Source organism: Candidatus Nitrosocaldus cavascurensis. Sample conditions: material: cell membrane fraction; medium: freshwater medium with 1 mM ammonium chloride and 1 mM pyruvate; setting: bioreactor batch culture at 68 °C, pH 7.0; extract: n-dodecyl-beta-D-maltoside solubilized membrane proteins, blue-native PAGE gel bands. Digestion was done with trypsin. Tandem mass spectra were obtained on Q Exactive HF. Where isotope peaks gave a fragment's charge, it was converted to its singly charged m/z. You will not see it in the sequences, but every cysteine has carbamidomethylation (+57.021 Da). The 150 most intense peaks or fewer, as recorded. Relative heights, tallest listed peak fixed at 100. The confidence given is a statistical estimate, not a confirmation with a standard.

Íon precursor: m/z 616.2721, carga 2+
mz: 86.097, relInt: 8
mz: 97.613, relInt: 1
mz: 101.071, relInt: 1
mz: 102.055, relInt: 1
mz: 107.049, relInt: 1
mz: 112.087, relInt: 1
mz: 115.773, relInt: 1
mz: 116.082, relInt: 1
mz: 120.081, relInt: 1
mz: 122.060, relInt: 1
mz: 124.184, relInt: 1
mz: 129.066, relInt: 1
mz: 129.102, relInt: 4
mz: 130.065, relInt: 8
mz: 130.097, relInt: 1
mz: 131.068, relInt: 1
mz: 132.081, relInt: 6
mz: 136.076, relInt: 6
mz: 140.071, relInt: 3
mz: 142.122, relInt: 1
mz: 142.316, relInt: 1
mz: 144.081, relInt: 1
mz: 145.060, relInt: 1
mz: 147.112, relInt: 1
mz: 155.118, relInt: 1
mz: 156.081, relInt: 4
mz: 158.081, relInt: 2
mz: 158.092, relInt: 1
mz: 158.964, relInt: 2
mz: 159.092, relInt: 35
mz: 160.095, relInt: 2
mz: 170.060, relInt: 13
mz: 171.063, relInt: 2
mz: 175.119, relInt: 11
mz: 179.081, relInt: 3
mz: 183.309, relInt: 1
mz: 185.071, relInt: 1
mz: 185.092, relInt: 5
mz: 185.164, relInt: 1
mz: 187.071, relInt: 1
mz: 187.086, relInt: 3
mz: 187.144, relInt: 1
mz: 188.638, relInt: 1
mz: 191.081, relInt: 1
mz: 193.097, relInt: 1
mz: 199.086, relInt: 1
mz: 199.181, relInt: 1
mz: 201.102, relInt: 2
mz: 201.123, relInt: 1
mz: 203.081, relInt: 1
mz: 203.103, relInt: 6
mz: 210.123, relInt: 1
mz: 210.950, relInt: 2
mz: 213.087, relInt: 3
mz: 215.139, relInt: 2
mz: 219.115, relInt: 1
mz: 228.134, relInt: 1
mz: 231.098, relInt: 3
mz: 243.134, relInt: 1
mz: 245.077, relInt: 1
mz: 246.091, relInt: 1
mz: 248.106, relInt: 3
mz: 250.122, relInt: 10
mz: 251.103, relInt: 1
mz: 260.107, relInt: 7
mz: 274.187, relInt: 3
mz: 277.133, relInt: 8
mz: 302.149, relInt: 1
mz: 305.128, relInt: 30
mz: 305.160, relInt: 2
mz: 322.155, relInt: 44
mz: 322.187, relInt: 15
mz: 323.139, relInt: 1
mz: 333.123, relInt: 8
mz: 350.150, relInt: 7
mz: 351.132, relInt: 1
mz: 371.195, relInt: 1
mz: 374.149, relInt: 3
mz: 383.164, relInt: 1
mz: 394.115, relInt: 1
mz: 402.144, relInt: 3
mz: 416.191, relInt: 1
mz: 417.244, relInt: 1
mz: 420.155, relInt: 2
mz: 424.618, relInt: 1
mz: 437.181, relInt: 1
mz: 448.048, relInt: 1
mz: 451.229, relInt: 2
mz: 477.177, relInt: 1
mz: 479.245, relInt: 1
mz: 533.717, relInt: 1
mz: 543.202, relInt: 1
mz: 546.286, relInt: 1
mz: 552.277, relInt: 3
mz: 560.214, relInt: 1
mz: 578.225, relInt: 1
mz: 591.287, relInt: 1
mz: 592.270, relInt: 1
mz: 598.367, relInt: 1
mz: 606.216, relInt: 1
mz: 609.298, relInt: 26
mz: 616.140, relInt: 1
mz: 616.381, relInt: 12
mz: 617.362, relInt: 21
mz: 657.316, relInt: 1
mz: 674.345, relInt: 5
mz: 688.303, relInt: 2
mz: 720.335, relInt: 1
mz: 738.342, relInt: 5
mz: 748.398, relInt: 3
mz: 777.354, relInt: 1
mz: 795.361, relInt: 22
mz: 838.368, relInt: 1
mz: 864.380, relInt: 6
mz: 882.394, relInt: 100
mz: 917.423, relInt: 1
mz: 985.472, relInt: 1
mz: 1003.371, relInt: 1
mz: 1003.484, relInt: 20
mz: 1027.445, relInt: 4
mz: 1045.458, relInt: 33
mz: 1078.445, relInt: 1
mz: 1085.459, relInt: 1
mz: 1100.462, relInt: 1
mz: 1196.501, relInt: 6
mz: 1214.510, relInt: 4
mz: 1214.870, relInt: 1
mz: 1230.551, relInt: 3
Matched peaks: y8 882.39 | a2 322.16 | imm W 159.09 | y9 1045.46 | y5 609.30 | y7 795.36 | y2 322.19 | y1 175.12 | b2 350.15 | imm Y 136.08 | y8-H2O 864.38 | internal TE-CO 203.10 | y6 738.34 | y9-H2O 1027.45 | internal TE-H2O 213.09 | internal TE 231.10 | y4 552.28 | imm W isotope 160.10 | y3 451.23 | b3 437.18 | imm F 120.08 | y1-NH3 158.09 | y6-H2O 720.34 | imm E 102.06 | internal SG 145.06 | internal YS 251.10 | y5-H2O 591.29 | y5-NH3 592.27 | imm R-NH3 112.09 | internal GE 187.07 | y7-H2O 777.35
Top hit: WYSGEGTEFR
Reliability: confident
Calculated mass: 1230.5306 Da | Mass error: -0.7 ppm | Intensity explained: 55%